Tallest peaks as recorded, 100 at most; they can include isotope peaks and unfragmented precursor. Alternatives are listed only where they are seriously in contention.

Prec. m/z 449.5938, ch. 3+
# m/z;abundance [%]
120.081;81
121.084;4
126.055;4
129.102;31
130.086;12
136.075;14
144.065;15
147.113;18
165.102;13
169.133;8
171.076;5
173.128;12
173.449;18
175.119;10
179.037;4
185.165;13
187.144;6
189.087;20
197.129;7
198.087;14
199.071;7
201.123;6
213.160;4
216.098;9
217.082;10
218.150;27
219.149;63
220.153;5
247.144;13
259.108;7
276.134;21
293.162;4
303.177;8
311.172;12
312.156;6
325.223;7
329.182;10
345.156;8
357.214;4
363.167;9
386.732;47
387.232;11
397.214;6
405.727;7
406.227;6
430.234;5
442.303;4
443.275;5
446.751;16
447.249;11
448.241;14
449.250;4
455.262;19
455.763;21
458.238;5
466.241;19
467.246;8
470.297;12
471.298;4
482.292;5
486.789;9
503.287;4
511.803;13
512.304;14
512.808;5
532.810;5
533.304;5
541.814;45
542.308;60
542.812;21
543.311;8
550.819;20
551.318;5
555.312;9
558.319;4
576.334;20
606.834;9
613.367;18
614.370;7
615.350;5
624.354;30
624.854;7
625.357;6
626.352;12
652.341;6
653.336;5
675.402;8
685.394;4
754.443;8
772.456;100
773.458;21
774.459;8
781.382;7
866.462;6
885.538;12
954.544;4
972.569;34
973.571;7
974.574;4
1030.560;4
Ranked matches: {"VFQSLPVKTEAK": "confident, 99%"}
Modifications: none
Formula: C62H103N15O18
Monoisotopic mass: 1345.7606 Da
Error: -0.7 ppm
Share of listed intensity explained: 65%
Backbone bonds with an ion: 9 of 11
Protein match: Uncharacterized protein (CLOSTASPAR_05516, C0D8B8)
Organism: [Clostridium] asparagiforme
Ion assignments: 147.113 [y1 +K], 218.150 [y2 +A], 576.334 [y5 +KTE], 675.402 [y6 +V], 772.456 [y7 +P], 386.732 [y7++], 885.538 [y8 +L], 443.275 [y8++], 972.569 [y9 +S], 486.789 [y9++], 550.819 [y10++ +Q], 624.354 [y11++ +F], 247.144 [b2 +VF], 129.102 [y1-H2O], 130.086 [y1-NH3], 201.123 [y2-NH3], 329.182 [y3-H2O], 430.234 [y4-H2O], 558.319 [y5-H2O], 754.443 [y7-H2O], 541.814 [y10-H2O++], 542.308 [y10-NH3++], 615.350 [y11-H2O++], 219.149 [a2], 169.133 [internal PV-CO], 197.129 [internal PV], 198.087 [internal QS-H2O], 216.098 [internal QS], 276.134 [internal FQ], 325.223 [internal PVK], 345.156 [internal FQS-H2O], 363.167 [internal FQS], 555.312 [internal PVKTE], 626.352 [internal PVKTEA], 120.081 [F immonium], 121.084 [F immonium iso1], 220.153 [a2 iso1], 387.232 [y7++ iso1], 542.812 [y10-NH3++ iso1], 543.311 [y10-NH3++ iso2], 551.318 [y10++ iso1], 624.854 [y11++ iso1], 625.357 [y11++ iso2], 773.458 [y7 iso1], 774.459 [y7 iso2], 973.571 [y9 iso1], 974.574 [y9 iso2]

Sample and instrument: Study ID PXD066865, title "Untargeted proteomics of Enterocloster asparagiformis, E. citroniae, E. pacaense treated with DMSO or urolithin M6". Anaerobic cultures treated 4 h with 50 µM urolithin M6 or DMSO; cells pelleted, PBS-washed, sonicated in Tris/NaCl lysis buffer with protease inhibitors; soluble proteins analysed by untargeted LC-MS/MS on an Orbitrap Fusion. Sample details: material: cell lysate; treatment: vehicle (DMSO); time: 4 h. Cleavage enzyme: trypsin. Acquisition was done on Orbitrap Fusion.